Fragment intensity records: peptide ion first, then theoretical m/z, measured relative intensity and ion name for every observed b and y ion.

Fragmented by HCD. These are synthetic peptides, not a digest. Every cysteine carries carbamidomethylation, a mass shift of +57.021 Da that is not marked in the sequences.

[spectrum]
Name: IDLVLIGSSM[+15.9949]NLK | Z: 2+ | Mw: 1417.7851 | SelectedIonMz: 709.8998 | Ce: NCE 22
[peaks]
  752.361 [100] [y7]
  554.355 [51] [b5]
  865.445 [49] [y8]
  978.529 [46] [y9]
  441.271 [43] [b4]
  667.439 [29] [b6]
  342.202 [27] [b3]
  695.339 [20] [y6]
  608.307 [8] [y5]
  1077.597 [8] [y10]
  724.460 [7] [b7]
  229.118 [5] [b2]
  595.844 [5] [y11 2+]
  147.113 [4] [y1]
  1272.687 [4] [b12]
  521.275 [3] [y4]
  374.240 [2] [y3]
  489.768 [2] [y9 2+]
  811.492 [2] [b8]
  1190.681 [2] [y11]
  260.197 [1] [y2]
  539.302 [1] [y10 2+]

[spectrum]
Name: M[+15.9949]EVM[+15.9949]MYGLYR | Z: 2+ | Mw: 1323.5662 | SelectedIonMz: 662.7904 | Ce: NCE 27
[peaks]
  949.427 [100] [y7]
  802.392 [62] [y6]
  1048.495 [57] [y8]
  376.154 [56] [b3]
  671.351 [56] [y5]
  277.085 [48] [b2]
  508.288 [46] [y4]
  1177.538 [18] [y9]
  338.182 [17] [y2]
  524.751 [15] [y8 2+]
  175.119 [14] [y1]
  523.189 [12] [b4]
  475.217 [11] [y7 2+]
  817.293 [6] [b6]

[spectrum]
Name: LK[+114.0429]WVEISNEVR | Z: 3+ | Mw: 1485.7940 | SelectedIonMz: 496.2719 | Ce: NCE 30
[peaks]
  604.305 [100] [y5]
  770.420 [35] [b5]
  517.273 [33] [y4]
  717.389 [30] [y6]
  641.377 [18] [b4]
  274.187 [17] [y2]
  403.230 [12] [y3]
  542.309 [11] [b3]
  175.119 [10] [y1]
  846.432 [10] [y7]
  356.229 [7] [b2]
  302.656 [4] [y5 2+]
  883.504 [4] [b6]
  385.713 [3] [b5 2+]
  359.198 [2] [y6 2+]
  485.771 [1] [b7 2+]

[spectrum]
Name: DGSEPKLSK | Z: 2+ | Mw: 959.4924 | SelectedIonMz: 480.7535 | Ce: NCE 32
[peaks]
  572.377 [100] [y5]
  147.113 [36] [y1]
  423.240 [28] [y8 2+]
  234.145 [23] [y2]
  173.056 [22] [b2]
  347.229 [21] [y3]
  260.088 [20] [b3]
  788.451 [11] [y7]
  701.419 [10] [y6]
  475.324 [9] [y4]
  394.729 [8] [y7 2+]
  845.473 [6] [y8]

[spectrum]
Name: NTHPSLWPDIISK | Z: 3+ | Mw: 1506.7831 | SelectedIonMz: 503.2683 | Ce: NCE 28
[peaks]
  672.393 [100] [y6]
  336.700 [57] [y6 2+]
  650.326 [50] [b6]
  353.157 [14] [b3]
  575.340 [14] [y5]
  460.313 [11] [y4]
  836.405 [11] [b7]
  234.145 [8] [y2]
  347.229 [8] [y3]
  537.242 [8] [b5]
  418.706 [5] [b7 2+]
  147.113 [4] [y1]
  429.740 [3] [y7 2+]
  858.472 [3] [y7]
  681.346 [1] [b12 2+]